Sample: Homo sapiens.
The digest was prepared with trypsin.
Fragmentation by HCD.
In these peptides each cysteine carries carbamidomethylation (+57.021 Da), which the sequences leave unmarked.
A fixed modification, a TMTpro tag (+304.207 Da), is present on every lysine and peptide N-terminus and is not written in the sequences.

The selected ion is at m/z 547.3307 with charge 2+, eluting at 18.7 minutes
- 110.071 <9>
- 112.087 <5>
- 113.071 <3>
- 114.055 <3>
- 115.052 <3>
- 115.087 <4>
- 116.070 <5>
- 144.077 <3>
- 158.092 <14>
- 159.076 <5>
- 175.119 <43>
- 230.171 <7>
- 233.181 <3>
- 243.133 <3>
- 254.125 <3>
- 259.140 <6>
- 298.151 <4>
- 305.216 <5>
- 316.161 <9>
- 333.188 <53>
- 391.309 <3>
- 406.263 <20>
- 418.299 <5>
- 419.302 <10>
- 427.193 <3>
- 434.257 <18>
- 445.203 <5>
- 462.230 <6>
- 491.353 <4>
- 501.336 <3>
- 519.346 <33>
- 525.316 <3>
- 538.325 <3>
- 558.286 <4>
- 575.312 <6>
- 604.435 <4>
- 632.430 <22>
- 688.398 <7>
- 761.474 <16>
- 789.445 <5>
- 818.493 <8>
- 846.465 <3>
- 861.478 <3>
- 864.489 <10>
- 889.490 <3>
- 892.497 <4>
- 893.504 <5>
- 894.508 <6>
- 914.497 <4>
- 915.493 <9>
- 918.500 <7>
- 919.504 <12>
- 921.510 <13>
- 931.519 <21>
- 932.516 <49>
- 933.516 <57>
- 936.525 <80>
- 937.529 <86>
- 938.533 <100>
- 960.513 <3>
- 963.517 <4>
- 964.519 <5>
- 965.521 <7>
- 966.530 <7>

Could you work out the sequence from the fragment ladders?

In neutral form, the 2+ precursor at m/z 547.3307 has a mass of 1092.647 Da.

The y ions, taken from the C-terminus, build up from water plus a proton (19.018):
y1 175.119: +156.101 = R
y3 333.188: +158.069 = maybe A + S, or G + T; order not shown
y4 462.230: +129.042 = E
y5 575.312: +113.082 = L/I
y6 688.398: +113.086 = L/I
Last y -> MH+ (whole peptide): 405.26 = T with the terminal +304.21

Reading from the N-terminal end, the b series starts at a proton (1.007):
b1 406.263: +405.256 = T with the terminal +304.21
b2 519.346: +113.083 = L/I
b3 632.430: +113.084 = L/I
b4 761.474: +129.044 = E
b5 818.493: +57.019 = G
What remains between the final b ion and the whole peptide (MH+, less water)? 257.15 = maybe R + T; order not shown

b 818.493 plus y 175.119 differs from the neutral mass plus two protons by 101.05 = T

The match is TIIEGTR (calculated mass 1092.646 Da). The steps do not tell L from I, so the letters chosen there are not shown by the ladders.

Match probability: 99%
Peak assignments: y(3) = 333.188, y(1) = 175.119, b(2) = 519.346, b(3) = 632.430, b(1) = 406.263, b(4) = 761.474, y(1)-17 = 158.092, y(3)-17 = 316.161, b(5) = 818.493, y(6) = 688.398, y(2)-17 = 259.140, y(4) = 462.230, y(5) = 575.312, imm R-17 = 112.087, intact tag = 305.216, y(4)-17 = 445.203, a(2) = 491.353, a(3) = 604.435, y(5)-17 = 558.286, b(2)-18 = 501.336, prec-18^2+ = 538.325